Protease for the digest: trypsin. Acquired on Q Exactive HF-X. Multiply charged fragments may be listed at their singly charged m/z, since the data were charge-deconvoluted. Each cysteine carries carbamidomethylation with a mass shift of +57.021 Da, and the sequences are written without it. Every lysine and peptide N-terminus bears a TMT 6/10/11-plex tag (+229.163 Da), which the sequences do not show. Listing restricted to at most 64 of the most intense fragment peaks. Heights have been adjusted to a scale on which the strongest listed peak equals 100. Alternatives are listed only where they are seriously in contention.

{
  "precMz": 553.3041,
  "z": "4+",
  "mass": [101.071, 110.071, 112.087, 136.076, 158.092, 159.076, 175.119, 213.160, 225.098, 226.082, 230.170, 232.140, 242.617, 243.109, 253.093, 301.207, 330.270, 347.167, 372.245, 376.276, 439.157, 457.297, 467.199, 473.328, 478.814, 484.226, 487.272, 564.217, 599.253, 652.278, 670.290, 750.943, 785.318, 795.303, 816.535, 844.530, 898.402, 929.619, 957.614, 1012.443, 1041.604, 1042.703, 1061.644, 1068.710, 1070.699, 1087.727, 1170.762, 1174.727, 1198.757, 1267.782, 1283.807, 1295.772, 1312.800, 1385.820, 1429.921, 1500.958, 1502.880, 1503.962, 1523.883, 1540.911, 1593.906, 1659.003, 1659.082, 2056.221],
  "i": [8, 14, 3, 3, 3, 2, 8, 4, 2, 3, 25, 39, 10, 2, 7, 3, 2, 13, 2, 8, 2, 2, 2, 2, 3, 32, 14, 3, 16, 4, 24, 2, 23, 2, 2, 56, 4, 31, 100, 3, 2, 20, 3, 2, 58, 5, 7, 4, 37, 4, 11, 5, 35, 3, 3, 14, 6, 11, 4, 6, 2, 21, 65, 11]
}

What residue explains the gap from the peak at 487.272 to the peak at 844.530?
Subtraction gives 357.258, which matches the residue mass of lysine (K) with a TMT 6/10/11-plex tag (357.258).

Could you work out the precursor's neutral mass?
Evaluating 4 × (m/z − 1.00728) gives 2209.187 Da.

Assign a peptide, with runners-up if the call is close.
AADKLIQNLDAN(deam)HDGR (confident)

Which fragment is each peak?
imm(Q) at 101.071, imm(H) at 110.071, imm(R-NH3) at 112.087, y1-NH3 at 158.092, y1 at 175.119, int(N(deam)H-CO) at 225.098, tag ion at 230.170, y2 at 232.140, y4++ at 242.617, int(QN) at 243.109, int(N(deam)H) at 253.093, b1 at 301.207, y3 at 347.167, b2 at 372.245, int(DAN(deam)H) at 439.157, y4-NH3 at 467.199, y4 at 484.226, b3 at 487.272, y5 at 599.253, y6-H2O at 652.278, y6 at 670.290, y7 at 785.318, a4 at 816.535, b4 at 844.530, y8 at 898.402, a5 at 929.619, b5 at 957.614, y9 at 1012.443, a6 at 1042.703, b6 at 1070.699, a7 at 1170.762, b7 at 1198.757, b8-NH3 at 1295.772, b8 at 1312.800, b10-NH3 at 1523.883, b10 at 1540.911

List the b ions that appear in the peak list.
b1, b2, b3, b4, b5, b6, b7, b8 and b10.

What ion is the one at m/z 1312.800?
Peak m/z 1312.800 -> b8: the first 8 residues (AADKLIQN), charge 1+.

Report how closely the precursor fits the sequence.
Theoretical m/z = 553.3037, thus error = +0.7 ppm.

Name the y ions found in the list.
y1, y2, y3, y4, y5, y6, y7, y8 and y9.